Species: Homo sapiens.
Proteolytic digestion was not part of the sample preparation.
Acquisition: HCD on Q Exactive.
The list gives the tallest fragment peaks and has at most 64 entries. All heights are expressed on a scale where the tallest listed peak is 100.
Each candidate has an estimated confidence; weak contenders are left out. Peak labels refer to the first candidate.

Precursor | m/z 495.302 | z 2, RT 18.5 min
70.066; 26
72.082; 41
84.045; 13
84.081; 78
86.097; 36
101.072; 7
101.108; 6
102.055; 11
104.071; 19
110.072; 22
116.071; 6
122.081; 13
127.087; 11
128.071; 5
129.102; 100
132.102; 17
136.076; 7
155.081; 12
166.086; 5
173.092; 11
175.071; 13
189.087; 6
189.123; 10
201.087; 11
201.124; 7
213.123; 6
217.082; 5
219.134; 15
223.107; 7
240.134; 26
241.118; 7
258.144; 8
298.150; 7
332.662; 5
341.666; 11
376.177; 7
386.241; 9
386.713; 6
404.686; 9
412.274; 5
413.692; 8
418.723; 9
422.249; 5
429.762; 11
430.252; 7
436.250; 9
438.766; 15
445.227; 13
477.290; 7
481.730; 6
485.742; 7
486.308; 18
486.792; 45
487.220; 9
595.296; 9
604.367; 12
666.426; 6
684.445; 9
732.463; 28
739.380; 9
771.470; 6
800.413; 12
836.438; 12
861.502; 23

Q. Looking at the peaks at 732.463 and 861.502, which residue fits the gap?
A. A difference of 129.039 is observed; it matches glutamate (E), residue mass 129.043.

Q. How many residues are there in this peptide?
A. 9 amino acid residues.

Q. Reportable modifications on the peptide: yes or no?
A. No, none.

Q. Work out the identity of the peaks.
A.
132.102: y1 +L
219.134: y2 +S
604.367: y6
732.463: y7 +K
861.502: y8 +E
258.144: b2 +KE
386.241: b3 +K
684.445: b6 +GKI
771.470: b7 +S
429.762: b8²⁺ +S
201.124: y2-H2O
422.249: y8-H2O²⁺
240.134: b2-H2O
241.118: b2-NH3
666.426: b6-H2O
101.108: a1
486.792: precursor-NH3²⁺
84.045: imm. E-H2O
84.081: imm. K-NH3
86.097: imm. L/I
102.055: imm. E

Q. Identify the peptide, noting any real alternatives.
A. KEKGKISSL
Posterior probability: 0.90
Not ruled out: KEKGKSISL (0.10)
Another sequence also explains some of the peaks.